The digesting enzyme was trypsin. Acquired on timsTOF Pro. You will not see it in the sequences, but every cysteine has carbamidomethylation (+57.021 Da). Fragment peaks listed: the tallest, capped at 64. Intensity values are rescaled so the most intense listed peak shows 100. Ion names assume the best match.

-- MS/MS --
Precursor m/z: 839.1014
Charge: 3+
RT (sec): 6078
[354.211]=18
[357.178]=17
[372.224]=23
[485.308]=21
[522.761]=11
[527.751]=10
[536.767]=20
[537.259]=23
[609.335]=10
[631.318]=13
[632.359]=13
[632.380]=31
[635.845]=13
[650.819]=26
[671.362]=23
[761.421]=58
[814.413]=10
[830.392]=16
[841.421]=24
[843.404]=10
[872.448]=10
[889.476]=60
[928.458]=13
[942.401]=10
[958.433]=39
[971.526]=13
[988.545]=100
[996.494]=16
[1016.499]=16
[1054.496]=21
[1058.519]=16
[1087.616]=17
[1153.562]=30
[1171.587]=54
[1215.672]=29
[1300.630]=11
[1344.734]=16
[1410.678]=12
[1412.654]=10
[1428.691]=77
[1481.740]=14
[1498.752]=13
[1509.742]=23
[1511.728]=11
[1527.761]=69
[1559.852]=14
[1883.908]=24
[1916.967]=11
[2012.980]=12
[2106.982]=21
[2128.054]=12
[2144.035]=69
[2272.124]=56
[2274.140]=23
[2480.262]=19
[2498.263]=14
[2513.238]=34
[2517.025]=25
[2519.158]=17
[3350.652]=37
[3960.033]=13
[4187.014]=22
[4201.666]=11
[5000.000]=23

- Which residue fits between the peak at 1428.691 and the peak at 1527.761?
  Subtraction gives 99.070, which matches the residue mass of valine (V) (99.068).

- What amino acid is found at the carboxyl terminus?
  The residue is lysine (K).

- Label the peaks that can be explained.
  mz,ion
354.211,y3-H2O
357.178,int(VEQ)
372.224,y3
485.308,y4
527.751,b9-H2O 2+
536.767,b9 2+
632.380,y5
650.819,b11 2+
761.421,y6
830.392,b7
872.448,y7-NH3
889.476,y7
942.401,b8-NH3
971.526,y8-NH3
988.545,y8
1054.496,b9-H2O
1087.616,y9
1153.562,b10-H2O
1171.587,b10
1215.672,y10
1300.630,b11
1344.734,y11
1410.678,b12-H2O
1428.691,b12
1509.742,b13-H2O
1527.761,b13
1883.908,b16
2012.980,b17-H2O
2272.124,b19

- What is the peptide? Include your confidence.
  QTKDELDELVEQVVQEFLQPK
Confidence: almost certain, 99%

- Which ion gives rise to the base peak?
  At m/z 988.545 the ion is y8, which denotes the last 8 residues (VQEFLQPK), charge 1+.

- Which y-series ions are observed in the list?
  y3, y4, y5, y6, y7, y8, y9, y10 and y11.

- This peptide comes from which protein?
  Phosphoglucomutase-2 (EDS130_LOCUS36944, A0A815LVW8, Adineta ricciae), residues 632 to 652; number of other genes with the same peptide: 1.